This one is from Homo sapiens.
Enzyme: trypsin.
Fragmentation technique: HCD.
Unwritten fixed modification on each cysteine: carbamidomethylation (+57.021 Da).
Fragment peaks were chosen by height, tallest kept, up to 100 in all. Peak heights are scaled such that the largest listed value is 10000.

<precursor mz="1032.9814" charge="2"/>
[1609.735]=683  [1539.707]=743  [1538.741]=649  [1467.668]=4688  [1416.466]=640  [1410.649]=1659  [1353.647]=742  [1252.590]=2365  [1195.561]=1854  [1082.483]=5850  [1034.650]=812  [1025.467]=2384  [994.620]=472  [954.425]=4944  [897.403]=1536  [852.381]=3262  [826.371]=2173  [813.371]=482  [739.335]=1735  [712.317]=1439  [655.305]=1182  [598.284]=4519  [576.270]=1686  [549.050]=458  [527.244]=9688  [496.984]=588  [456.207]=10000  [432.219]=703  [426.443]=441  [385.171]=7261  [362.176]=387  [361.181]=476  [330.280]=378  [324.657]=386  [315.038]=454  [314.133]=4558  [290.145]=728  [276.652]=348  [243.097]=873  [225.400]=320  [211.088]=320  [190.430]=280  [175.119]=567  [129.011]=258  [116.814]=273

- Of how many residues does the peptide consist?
  24 residues.

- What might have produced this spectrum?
  1. [Acetyl]-AEAAAAAGGTGLGAGASYGSAADR (confidence 99%)

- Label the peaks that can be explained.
  - b5, 456.207
- b6, 527.244
- b4, 385.171
- y12, 1082.483
- y10, 954.425
- y17, 1467.668
- b3, 314.133
- b7, 598.284
- b11-H2O, 852.381
- y11, 1025.467
- y14, 1252.590
- y8, 826.371
- y13, 1195.561
- y7, 739.335
- y6, 576.270
- y16, 1410.649
- y9, 897.403
- b9, 712.317
- b8, 655.305
- b2, 243.097
- y15, 1353.647
- y2, 290.145
- y4, 432.219
- y19, 1609.735
- y1, 175.119
- b10, 813.371
- y3, 361.181

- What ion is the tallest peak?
  The peak at m/z 456.207 belongs to b5, i.e. the first 5 residues (AEAAA), charge 1+.